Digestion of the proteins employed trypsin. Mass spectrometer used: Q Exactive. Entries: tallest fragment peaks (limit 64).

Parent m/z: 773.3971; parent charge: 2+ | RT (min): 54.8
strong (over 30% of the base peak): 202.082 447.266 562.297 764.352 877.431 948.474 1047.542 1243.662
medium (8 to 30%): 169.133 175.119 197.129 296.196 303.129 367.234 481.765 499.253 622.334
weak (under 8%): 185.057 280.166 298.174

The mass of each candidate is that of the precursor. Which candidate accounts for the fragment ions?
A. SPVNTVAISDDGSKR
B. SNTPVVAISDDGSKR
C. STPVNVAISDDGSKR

Selected: B, SNTPVVAISDDGSKR. Count the b and y ions that match: 8 for A, 12 for B and 8 for C.

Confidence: near certain
Peak annotations:
175.119: y1
447.266: y4
562.297: y5
764.352: y7
877.431: y8
948.474: y9
1047.542: y10
1243.662: y12
622.334: y12 2+
202.082: b2
303.129: b3
499.253: b5
185.057: b2-NH3
169.133: PV-CO internal
197.129: PV internal
280.166: TPV-H2O internal
296.196: PVV internal
298.174: TPV internal
367.234: PVVA internal